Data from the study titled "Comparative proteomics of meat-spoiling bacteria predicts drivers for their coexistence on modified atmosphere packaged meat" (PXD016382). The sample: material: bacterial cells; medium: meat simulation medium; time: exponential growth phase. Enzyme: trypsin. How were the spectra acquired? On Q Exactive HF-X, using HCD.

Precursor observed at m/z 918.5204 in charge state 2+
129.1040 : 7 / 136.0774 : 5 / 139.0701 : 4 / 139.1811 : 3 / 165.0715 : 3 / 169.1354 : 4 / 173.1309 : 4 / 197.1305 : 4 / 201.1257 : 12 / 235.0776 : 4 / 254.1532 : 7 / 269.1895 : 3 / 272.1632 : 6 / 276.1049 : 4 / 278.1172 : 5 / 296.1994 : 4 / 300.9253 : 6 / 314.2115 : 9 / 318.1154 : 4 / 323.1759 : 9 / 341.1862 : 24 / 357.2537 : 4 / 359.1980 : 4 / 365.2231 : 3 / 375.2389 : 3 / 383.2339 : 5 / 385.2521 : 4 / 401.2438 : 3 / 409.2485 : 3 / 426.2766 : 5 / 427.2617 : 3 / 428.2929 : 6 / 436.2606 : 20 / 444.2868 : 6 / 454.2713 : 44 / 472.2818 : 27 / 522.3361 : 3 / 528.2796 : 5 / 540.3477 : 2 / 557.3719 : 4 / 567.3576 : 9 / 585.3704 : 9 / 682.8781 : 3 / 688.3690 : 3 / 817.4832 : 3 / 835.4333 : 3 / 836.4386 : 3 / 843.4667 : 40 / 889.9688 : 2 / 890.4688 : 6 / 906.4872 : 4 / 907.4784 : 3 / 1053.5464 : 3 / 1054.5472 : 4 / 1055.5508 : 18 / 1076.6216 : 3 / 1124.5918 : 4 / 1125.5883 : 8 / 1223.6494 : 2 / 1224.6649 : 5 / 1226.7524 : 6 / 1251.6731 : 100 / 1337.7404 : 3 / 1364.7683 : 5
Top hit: SLLSAIPVPDPEIESLR
Match probability: 0.99
Runners-up: none in contention
Modifications: none
Elemental formula: C82H138N20O27
Theoretical neutral mass: 1835.0040 Da
Cleavages seen: 8 of 16
Protein match: ABC transporter ATP-binding protein (C122C_1634, A0A9Q3SVL5)
Protein positions: 253-269
Peak labels: y3 = 375.2389; y7 = 843.4667; y9 = 1055.5508; y9^2+ = 528.2796; y11 = 1251.6731; y12 = 1364.7683; y12^2+ = 682.8781; b2 = 201.1257; b3 = 314.2115; b4 = 401.2438; b5 = 472.2818; b6 = 585.3704; b3-H2O = 296.1994; b4-H2O = 383.2339; b5-H2O = 454.2713; b6-H2O = 567.3576; a2 = 173.1309; a5 = 444.2868; a6 = 557.3719; int(PV-CO) = 169.1354; int(PV) = 197.1305; int(LSA-H2O) = 254.1532; int(LSA) = 272.1632; int(LLSA) = 385.2521